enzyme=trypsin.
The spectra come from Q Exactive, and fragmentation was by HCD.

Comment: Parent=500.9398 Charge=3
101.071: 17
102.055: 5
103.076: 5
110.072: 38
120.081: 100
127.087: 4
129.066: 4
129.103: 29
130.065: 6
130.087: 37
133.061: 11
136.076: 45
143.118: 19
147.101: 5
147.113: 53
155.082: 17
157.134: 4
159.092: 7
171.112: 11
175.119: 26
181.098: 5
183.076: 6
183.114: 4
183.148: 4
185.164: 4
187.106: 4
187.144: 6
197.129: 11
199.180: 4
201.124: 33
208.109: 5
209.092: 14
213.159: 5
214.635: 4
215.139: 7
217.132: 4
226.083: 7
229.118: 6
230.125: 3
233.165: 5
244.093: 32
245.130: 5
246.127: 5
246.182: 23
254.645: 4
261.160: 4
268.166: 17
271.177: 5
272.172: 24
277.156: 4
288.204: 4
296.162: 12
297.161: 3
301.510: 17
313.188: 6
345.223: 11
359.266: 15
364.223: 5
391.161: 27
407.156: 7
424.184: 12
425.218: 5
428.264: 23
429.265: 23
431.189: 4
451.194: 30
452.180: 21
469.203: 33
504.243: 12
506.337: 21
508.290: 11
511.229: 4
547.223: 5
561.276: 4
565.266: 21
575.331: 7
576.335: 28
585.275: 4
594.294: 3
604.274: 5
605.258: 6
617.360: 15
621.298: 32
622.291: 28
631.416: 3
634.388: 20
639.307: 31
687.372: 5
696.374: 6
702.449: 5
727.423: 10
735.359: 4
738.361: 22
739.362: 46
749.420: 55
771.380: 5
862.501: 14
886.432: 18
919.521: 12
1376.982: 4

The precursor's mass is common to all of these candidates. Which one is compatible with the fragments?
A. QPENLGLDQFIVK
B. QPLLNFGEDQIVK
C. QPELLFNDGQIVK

Answer A: QPENLGLDQFIVK. For the b and y ions, the match counts are 10 for A, 3 for B and 3 for C.

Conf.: 99%
Fragment ions: 147.11 = y1 +K | 246.18 = y2 +V | 359.27 = y3 +I | 506.34 = y4 +F | 634.39 = y5 +Q | 749.42 = y6 +D | 862.50 = y7 +L | 919.52 = y8 +G | 469.20 = b4 | 639.31 = b6 +LG | 129.10 = y1-H2O | 130.09 = y1-NH3 | 617.36 = y5-NH3 | 508.29 = y9-NH3²⁺ | 208.11 = b2-H2O | 209.09 = b2-NH3 | 451.19 = b4-H2O | 452.18 = b4-NH3 | 565.27 = b5-NH3 | 621.30 = b6-H2O | 622.29 = b6-NH3 | 735.36 = b7-NH3 | 101.07 = a1 | 143.12 = int. LG-CO | 171.11 = int. LG | 185.16 = int. IV-CO | 201.12 = int. LD-CO | 213.16 = int. IV | 226.08 = int. EN-H2O | 229.12 = int. LD | 233.17 = int. FI-CO | 244.09 = int. EN | 261.16 = int. FI | 391.16 = int. DQF | 504.24 = int. LDQF | 102.06 = imm. E | 120.08 = imm. F